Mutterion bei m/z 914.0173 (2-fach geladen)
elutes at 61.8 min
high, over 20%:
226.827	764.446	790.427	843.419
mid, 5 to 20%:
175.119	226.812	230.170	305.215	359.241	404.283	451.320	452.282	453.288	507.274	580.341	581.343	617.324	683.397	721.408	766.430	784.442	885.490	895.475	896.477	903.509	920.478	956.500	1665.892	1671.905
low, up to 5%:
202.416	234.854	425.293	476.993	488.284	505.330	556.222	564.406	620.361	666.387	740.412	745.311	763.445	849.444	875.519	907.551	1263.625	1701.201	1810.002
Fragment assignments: y_1 = 451.320; y_2 = 564.406; y_5 = 907.551; b_2 = 507.274; b_5 = 849.444; b_6 = 920.478; b_9 = 1263.625; tag ion = 305.215
Peptide: [TMTpro]-SDWGVASQQIK[TMTpro] 0.90
Elemental formula: C69[13C]14H133N17[15N]4O24
Calculated monoisotopic mass: 1826.0183 Da
Explained intensity: 10%
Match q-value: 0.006
Protein: D-alanyl-D-alanine carboxypeptidase (Bd3459, Q6MHT0)
Residues the ladder does not order: S1-D2, W3-V5, S7-Q9

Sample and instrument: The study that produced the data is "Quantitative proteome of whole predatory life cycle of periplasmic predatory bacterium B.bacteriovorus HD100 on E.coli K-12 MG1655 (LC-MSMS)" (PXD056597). The material is from Bdellovibrio bacteriovorus HD100. Experimental condition: strain: HD100 and K-12 MG1655; material: cell pellet; genotype: wild type; medium: Ca/HEPES buffer. Proteins were subjected to digestion with trypsin. The data come from Orbitrap Fusion Lumos.